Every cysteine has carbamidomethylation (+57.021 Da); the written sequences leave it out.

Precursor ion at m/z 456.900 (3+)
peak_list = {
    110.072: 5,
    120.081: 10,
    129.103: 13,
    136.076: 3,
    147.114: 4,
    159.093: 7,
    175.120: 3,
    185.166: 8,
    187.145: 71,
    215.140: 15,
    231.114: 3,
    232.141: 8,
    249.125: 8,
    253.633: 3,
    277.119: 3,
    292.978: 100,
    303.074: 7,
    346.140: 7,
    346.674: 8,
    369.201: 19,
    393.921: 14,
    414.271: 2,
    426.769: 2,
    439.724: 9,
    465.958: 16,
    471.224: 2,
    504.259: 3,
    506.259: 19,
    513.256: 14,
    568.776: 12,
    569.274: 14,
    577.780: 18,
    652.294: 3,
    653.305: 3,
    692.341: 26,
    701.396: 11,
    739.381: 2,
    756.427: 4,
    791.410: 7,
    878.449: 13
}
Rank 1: TLQ(deam)FSVWHHGR
How sure: confident
Modifications: deamidation on Q3
Molecular formula: C63H89N19O16
Calculated mass: 1367.6735 Da
Organism: Homo sapiens
Precursor neutral mass: 1367.678 Da
Residues whose order the peaks leave open: T1-L2
Peak identities:
110.072  immonium H
120.081  immonium F
159.093  immonium W
175.120  y(1)
187.145  a(2)
215.140  b(2)
232.141  y(2)
249.125  int. Q(deam)F-CO
253.633  y(4)²⁺
277.119  int. Q(deam)F
346.674  y(5)²⁺
369.201  y(3)
439.724  y(7)²⁺
504.259  y(8)-H2O²⁺
506.259  y(4)
513.256  y(8)²⁺
568.776  y(9)-H2O²⁺
569.274  b(9)²⁺
577.780  y(9)²⁺
692.341  y(5)
791.410  y(6)
878.449  y(7)

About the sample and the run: The sample was taken from Homo sapiens. Digestion: trypsin. Frag. method: HCD.